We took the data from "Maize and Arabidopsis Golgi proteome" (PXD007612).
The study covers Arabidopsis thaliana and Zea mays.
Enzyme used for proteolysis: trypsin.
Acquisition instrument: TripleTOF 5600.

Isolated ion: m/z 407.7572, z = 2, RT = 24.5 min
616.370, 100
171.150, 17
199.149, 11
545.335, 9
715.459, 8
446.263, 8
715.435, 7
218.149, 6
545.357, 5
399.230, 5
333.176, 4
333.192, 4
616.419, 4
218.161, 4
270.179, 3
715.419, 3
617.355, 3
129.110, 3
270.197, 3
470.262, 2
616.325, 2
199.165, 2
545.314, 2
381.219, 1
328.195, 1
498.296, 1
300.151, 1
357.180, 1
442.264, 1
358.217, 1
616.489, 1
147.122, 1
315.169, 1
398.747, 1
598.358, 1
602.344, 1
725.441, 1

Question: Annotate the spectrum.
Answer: 218.15 is y2 +AK | 333.18 is y3 +D | 446.26 is y4 +L | 545.34 is y5 +V | 616.37 is y6 +A | 715.44 is y7 +V | 358.22 is y7²⁺ | 199.15 is b2 +VV | 270.18 is b3 +A | 315.17 is y3-H2O | 598.36 is y6-H2O | 171.15 is a2 | 398.75 is prec-H2O²⁺ | 399.23 is prec-NH3²⁺ | 300.15 is internal LDA

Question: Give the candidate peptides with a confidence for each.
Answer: VVAVLDAK
Conf.: secure, 99%
Alternative assignments: nothing close

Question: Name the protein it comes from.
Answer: hydroperoxide dehydratase (B6SUP5, Zea mays), residues 72 to 79; number of other genes with the same peptide: 6.

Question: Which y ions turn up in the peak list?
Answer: y2, y3, y4, y5, y6 and y7.

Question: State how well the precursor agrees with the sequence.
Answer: Computed m/z 407.7553, giving +4.7 ppm error.

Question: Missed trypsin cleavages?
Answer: Missed sites: 0.